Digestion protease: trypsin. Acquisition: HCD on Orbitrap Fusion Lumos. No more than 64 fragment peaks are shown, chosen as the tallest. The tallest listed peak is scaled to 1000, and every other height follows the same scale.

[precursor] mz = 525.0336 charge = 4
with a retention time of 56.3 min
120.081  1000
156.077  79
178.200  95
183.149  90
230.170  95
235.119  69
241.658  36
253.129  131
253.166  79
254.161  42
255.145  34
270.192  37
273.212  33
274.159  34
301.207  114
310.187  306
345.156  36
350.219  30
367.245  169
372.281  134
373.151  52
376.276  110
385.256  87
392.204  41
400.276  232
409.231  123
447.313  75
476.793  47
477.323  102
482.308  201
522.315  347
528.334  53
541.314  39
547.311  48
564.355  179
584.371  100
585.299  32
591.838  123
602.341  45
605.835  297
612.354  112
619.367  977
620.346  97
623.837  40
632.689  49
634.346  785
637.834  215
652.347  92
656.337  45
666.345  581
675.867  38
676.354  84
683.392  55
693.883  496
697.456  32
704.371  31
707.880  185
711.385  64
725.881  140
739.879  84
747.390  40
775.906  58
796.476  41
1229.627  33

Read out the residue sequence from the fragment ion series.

Precursor m/z 525.0336, charge 4+, neutral mass 2096.105 Da.

y ladder, read from the C-terminal end, beginning with water plus a proton (19.018):
y1 156.077: +137.059 = H
y2 253.129: +97.052 = P
y3 409.231: +156.102 = R
y4 522.315: +113.084 = L/I
y5 619.367: +97.052 = P
How far from the last y ion to MH+? 1477.75 = a gap (residues unknown)

Reading from the N-terminal end, the b series starts at a proton (1.007):
b1 301.207: +300.200 = A with the terminal +229.16
b2 400.276: +99.069 = V
b3 547.311: +147.035 = M(+15.99)
b4 676.354: +129.043 = E
b5 747.390: +71.036 = A

b 747.390 plus y 619.367 differs from the neutral mass plus two protons by 731.36 = a gap (residues unknown)

Reading, N- to C-terminus: [+229.1629]-AVM[+15.9949]EA<731.36>PLRPH (unresolved stretches are given as masses). Each L may be isoleucine.

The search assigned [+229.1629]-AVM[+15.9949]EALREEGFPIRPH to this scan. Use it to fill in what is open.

731.36: LREEGF, 731.360 by calculation
Peptide mass: 2096.104 Da (calculated).

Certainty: almost certain, 99%
Labelled peaks: immonium F at 120.08, y1 at 156.08, tag ion at 230.17, y2-H2O at 235.12, y2 at 253.13, int RP at 254.16, int LR at 270.19, a1 at 273.21, b1 at 301.21, y5(2+) at 310.19, int PIR at 367.25, a2 at 372.28, y3-NH3 at 392.20, b2 at 400.28, y3 at 409.23, y4 at 522.32, b3 at 547.31, y5-NH3 at 602.34, b4-CH4SO at 612.35, y5 at 619.37, b9(2+) at 637.83, b10(2+) at 666.35, y11(2+) at 675.87, b4 at 676.35, b5-CH4SO at 683.39, y12(2+) at 711.39, b11(2+) at 739.88, b5 at 747.39, y13(2+) at 775.91, b6-CH4SO at 796.48